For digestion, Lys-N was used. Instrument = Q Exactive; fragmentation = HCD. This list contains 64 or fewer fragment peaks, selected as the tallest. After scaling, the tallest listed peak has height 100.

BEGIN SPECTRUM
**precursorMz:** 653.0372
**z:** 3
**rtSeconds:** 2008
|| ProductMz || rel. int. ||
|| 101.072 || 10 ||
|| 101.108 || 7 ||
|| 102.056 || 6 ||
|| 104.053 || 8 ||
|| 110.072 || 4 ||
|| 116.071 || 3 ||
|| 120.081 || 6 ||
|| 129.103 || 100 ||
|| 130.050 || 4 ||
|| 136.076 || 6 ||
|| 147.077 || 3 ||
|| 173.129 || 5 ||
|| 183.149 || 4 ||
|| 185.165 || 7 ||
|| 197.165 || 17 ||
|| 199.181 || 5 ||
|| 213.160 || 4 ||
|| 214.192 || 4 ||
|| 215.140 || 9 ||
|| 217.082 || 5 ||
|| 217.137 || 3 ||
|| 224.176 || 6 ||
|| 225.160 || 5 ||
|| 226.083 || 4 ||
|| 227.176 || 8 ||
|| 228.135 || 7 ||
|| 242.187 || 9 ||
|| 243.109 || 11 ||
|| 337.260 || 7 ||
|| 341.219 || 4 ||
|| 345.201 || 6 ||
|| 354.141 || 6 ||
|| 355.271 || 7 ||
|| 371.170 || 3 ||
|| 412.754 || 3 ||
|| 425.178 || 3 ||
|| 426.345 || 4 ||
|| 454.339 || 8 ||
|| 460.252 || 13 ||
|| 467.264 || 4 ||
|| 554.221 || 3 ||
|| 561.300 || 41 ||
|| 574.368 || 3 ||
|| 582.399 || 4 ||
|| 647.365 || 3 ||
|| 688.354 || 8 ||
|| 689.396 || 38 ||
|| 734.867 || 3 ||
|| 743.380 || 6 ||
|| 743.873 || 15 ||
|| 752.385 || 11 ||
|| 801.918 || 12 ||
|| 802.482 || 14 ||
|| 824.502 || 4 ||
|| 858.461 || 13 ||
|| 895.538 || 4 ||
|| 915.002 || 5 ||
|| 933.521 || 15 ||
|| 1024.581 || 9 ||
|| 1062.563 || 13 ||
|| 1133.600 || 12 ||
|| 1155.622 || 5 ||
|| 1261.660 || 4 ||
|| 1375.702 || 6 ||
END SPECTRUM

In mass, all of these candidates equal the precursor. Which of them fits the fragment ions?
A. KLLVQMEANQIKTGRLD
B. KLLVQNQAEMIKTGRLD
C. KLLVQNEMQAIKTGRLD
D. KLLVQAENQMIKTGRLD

It's B: KLLVQNQAEMIKTGRLD. Totals of matched b and y ions: 16 for A, 25 for B, 17 for C and 19 for D.

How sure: 0.99
Interpreted peaks:
* 561.300 = y5+
* 689.396 = y6+
* 933.521 = y8+
* 743.873 = y13-NH3++
* 802.482 = y7+
* 460.252 = y4+
* 1062.563 = y9+
* 858.461 = y15++
* 801.918 = y14++
* 1133.600 = y10+
* 243.109 = internal-QN
* 752.385 = y13++
* 101.072 = immonium Q
* 242.187 = b2+
* 1024.581 = b9+
* 227.176 = internal-LL
* 454.339 = b4+
* 104.053 = immonium M
* 688.354 = y12++
* 185.165 = internal-LV-CO
* 355.271 = b3+
* 228.135 = internal-VQ
* 337.260 = b3-H2O+
* 101.108 = a1+
* 1375.702 = y12+
* 345.201 = y6++
* 743.380 = y13-H2O++
* 224.176 = b2-H2O+
* 102.056 = immonium E
* 225.160 = b2-NH3+
* 199.181 = internal-LL-CO
* 1155.622 = b10+
* 915.002 = y16++
* 467.264 = y8++
* 1261.660 = y11+
* 213.160 = internal-LV
* 895.538 = b8+
* 341.219 = internal-LVQ
* 582.399 = b5+
* 214.192 = a2+
* 426.345 = a4+
* 824.502 = b7+
* 371.170 = internal-QNQ
* 412.754 = b7++
* 647.365 = parent-NH3+++